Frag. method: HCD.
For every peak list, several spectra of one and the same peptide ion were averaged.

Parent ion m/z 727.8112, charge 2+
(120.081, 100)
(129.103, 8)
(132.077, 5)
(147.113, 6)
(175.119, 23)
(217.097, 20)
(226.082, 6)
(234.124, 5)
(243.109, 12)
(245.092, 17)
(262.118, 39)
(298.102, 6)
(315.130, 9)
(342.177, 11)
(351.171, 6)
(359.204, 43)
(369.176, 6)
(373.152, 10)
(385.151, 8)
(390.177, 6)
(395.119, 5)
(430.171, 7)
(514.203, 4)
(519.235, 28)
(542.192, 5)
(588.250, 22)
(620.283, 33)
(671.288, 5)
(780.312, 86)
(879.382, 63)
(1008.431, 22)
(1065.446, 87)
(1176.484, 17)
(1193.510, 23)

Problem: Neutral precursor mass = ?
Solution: 1453.608 Da, which is the difference m/z − 1.00728 multiplied by 2.

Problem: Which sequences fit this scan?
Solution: FNQGEVC[+57.0215]TC[+57.0215]PSR
Posterior probability: 99%

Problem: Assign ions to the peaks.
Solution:
y1: 175.119
y3: 359.204
y4: 519.235
y5: 620.283
y6: 780.312
y7: 879.382
y8: 1008.431
y9: 1065.446
b2: 262.118
b3: 390.177
y3-NH3: 342.177
y10-H2O^2: 588.250
b2-NH3: 245.092
b3-NH3: 373.152
b4-NH3: 430.171
a2: 234.124
NQ internal: 243.109
QGE internal: 315.130
imm(F): 120.081

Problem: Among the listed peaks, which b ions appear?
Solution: b2 and b3.

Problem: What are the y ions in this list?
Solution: y1, y3, y4, y5, y6, y7, y8 and y9.

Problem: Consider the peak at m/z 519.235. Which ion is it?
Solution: m/z: 519.235 | Ion: y4 | Description: the last 4 residues (CPSR), charge 1+

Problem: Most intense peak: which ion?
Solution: mz=120.081; ion=imm(F); description=the immonium ion of phenylalanine